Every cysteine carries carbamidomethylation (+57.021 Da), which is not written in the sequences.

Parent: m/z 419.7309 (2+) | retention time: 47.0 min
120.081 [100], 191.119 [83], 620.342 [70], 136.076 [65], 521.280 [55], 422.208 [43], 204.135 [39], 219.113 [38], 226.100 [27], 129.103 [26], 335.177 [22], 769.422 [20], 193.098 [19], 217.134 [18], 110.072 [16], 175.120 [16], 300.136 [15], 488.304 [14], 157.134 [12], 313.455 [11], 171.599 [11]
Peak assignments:
120.081 immonium F
129.103 y1-H2O
191.119 a2
204.135 y2
219.113 b2
335.177 y3
422.208 y4
521.280 y5
620.342 y6
Peptide call: AFVVSMGK
ID confidence: firm, 99%
Next best: nothing close
Modifications: none; Formula: C38H63N9O10S; Calculated mass: 837.4419 Da; Share of listed intensity explained: 66%; Bond coverage: 5 of 7; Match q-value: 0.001; From protein: Obscurin isoform X1 (OBSCN, A0ABM5GMK9); Residues: 18-25

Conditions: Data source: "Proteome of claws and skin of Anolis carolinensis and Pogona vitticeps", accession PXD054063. Species in the dataset: Anolis carolinensis and Pogona vitticeps. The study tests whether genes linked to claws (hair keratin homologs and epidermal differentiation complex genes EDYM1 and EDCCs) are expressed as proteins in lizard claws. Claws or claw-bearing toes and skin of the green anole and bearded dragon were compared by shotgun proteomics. Recorded for this sample: material: back skin. Protein cleavage by trypsin. MS2 spectra: HCD, acquired on Orbitrap Exploris 480.